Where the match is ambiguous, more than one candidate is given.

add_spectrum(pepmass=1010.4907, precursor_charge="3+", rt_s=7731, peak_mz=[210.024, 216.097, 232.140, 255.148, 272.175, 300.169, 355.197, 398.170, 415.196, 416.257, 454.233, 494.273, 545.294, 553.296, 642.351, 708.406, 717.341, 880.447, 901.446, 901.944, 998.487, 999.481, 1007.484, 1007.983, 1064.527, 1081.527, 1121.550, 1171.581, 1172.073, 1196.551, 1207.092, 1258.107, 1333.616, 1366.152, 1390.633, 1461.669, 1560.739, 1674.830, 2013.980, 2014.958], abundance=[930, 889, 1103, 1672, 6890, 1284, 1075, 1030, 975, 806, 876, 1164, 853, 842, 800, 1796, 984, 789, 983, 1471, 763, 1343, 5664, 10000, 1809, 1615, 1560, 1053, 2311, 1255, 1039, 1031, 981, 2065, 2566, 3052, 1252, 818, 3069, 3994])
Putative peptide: WIDTTATNIPDGALVAGHDSNGDTIYVGR
Assignment confidence: 99%
Not ruled out: none found
Modified residues: none
Monoisotopic mass: 3028.4526 Da
Error: -0.8 ppm
Cleavages seen: 16 of 28
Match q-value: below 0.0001
Protein match: LP03183p (CG32633-RA, D9PTS0)
Residues the ladder does not order: W1-I2, T7-I9, P10-D11, G12-L14, S20-N21, G22-D23, T24-I25, Y26-V27, G28-R29
Fragment matches: 216.097 = internal TN | 232.140 = y2 | 272.175 = a2 | 300.169 = b2 | 415.196 = b3 | 494.273 = y4 | 553.296 = internal PDGALV | 708.406 = y6 | 880.447 = y8 | 901.446 = y18^2+ | 901.944 = y18^2+ M+1 | 998.487 = b9-H2O | 999.481 = b9-NH3 | 1007.484 = y20^2+ | 1007.983 = y20^2+ M+1 | 1081.527 = y10 | 1171.581 = y23^2+ | 1172.073 = y23^2+ M+1 | 1196.551 = y11 | 1207.092 = y24^2+ | 1333.616 = y12 | 1390.633 = y13 | 1461.669 = y14 | 1560.739 = y15 | 2013.980 = y20

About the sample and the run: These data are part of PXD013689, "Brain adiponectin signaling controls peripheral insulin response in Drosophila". The origin of the sample is Drosophila melanogaster. Experimental condition: material: whole larvae lysate; extract: anti-Myc immunoprecipitation. The digest was prepared with trypsin. What were the spectra measured on? Q Exactive.